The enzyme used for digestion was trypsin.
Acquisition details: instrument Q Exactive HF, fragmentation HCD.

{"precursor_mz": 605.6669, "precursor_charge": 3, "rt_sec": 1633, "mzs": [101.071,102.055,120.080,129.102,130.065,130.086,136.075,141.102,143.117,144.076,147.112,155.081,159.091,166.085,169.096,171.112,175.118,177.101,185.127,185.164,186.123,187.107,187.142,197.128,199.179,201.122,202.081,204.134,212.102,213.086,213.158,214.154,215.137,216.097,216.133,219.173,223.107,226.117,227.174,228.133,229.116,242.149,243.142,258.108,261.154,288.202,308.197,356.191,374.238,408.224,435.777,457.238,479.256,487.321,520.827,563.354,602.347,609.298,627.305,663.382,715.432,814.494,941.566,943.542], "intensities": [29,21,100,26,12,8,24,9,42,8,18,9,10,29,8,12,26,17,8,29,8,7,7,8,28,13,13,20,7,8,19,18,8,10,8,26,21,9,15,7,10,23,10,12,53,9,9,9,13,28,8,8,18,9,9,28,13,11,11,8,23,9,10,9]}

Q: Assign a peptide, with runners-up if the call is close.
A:
- [+57.0215]-LANTTSVQEVLDLLGGK: 0.85

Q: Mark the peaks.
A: imm(Q) at 101.071; imm(E) at 102.055; y1-H2O at 129.102; y1-NH3 at 130.086; a1 at 143.117; y1 at 147.112; b1 at 171.112; y2-H2O at 186.123; y2-NH3 at 187.107; y2 at 204.134; a2 at 214.154; internal-LGG at 228.133; b2 at 242.149; y3-H2O at 243.142; y3 at 261.154; b3 at 356.191; y4 at 374.238; b4 at 457.238; y5 at 487.321; y6 at 602.347; b6-H2O at 627.305; y7 at 715.432; y8 at 814.494; y9 at 943.542

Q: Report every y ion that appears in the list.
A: y1, y2, y3, y4, y5, y6, y7, y8 and y9.

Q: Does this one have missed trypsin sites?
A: No, none.

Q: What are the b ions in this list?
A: b1, b2, b3 and b4.

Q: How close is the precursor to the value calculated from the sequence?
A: The calculated value is m/z 605.6668, and the resulting error is +0.2 ppm.